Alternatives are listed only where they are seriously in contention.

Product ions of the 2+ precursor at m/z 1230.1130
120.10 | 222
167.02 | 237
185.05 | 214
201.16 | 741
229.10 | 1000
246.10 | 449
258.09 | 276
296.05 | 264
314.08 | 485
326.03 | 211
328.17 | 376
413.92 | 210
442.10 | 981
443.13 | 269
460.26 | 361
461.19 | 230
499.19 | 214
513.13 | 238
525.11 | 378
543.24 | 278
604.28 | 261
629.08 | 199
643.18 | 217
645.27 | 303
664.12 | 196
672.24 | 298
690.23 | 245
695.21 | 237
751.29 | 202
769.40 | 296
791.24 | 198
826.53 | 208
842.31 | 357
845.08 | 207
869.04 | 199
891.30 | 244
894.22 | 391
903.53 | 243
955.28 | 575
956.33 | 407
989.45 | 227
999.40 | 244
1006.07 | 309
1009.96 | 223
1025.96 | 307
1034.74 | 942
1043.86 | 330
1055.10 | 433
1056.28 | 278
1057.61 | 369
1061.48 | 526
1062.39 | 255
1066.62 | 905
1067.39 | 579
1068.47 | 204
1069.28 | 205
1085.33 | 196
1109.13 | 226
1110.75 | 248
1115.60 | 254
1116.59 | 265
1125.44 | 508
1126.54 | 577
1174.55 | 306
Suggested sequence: DIVPSEQTFGFLGLGM[Oxidation]M[Oxidation]GSTIVK [90%]
Modifications: oxidation on M16 and oxidation on M17; Formula: C109H175N25O35S2; Explained intensity: 32%; Bonds covered: 9 of 22; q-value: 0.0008; Protein match: Cytokine-like nuclear factor N-PAC (Ndf, Q8T079); Position in protein: 310-332; Taxon: Drosophila melanogaster; Observed mass: 2458.211 Da; Residues the ladder does not order: D1-I2, P4-Q7, T8-L12, G15-M17, G18-S19, T20-I21, V22-K23
Matched peaks:
229.10 b2
1066.62 y20^2
201.16 a2
955.28 y9
1125.44 y11
246.10 y2
956.33 y9 M+1
328.17 b3
460.26 y4
769.40 b7
604.28 y6
999.40 b9-H2O
989.45 a9
120.10 imm(F)
1068.47 y10
751.29 b7-H2O or y7

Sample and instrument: Organisms in this study: Drosophila melanogaster and Homo sapiens. Sample details: strain: S2. Proteolytic enzyme: trypsin. Source instrument: Orbitrap Fusion. Expect fragment mass errors of up to 0.5 m/z.